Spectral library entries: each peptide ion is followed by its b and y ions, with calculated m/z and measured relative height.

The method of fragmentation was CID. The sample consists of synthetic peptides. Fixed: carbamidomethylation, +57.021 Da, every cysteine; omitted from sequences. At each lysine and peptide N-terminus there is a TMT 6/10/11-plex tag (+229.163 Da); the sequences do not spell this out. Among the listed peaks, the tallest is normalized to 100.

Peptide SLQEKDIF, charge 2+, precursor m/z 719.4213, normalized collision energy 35
    mz = 317.202 relInt = 2 ann = b(1)
    mz = 430.286 relInt = 2 ann = b(2)
    mz = 522.826 relInt = 4 ann = b(5)²⁺
    mz = 558.345 relInt = 3 ann = b(3)
    mz = 580.340 relInt = 100 ann = b(6)²⁺
    mz = 636.882 relInt = 24 ann = b(7)²⁺
    mz = 687.387 relInt = 5 ann = b(4)
    mz = 751.455 relInt = 4 ann = y(4)
    mz = 880.498 relInt = 2 ann = y(5)
    mz = 1008.556 relInt = 2 ann = y(6)
    mz = 1121.640 relInt = 2 ann = y(7)

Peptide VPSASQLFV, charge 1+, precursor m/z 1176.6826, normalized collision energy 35
    mz = 329.239 relInt = 3 ann = b(1)
    mz = 513.323 relInt = 4 ann = b(3)
    mz = 584.361 relInt = 26 ann = b(4)
    mz = 671.393 relInt = 10 ann = b(5)
    mz = 799.451 relInt = 45 ann = b(6)
    mz = 848.451 relInt = 77 ann = y(8)
    mz = 912.535 relInt = 85 ann = b(7)
    mz = 1059.604 relInt = 100 ann = b(8)

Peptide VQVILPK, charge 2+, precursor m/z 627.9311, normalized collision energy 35
    mz = 329.239 relInt = 21 ann = b(1)
    mz = 376.276 relInt = 22 ann = y(1)
    mz = 457.297 relInt = 32 ann = b(2)
    mz = 473.328 relInt = 100 ann = y(2)
    mz = 556.366 relInt = 33 ann = b(3)
    mz = 586.413 relInt = 28 ann = y(3)
    mz = 669.450 relInt = 40 ann = b(4)
    mz = 699.497 relInt = 26 ann = y(4)
    mz = 782.534 relInt = 52 ann = b(5)
    mz = 798.565 relInt = 15 ann = y(5)
    mz = 926.624 relInt = 23 ann = y(6)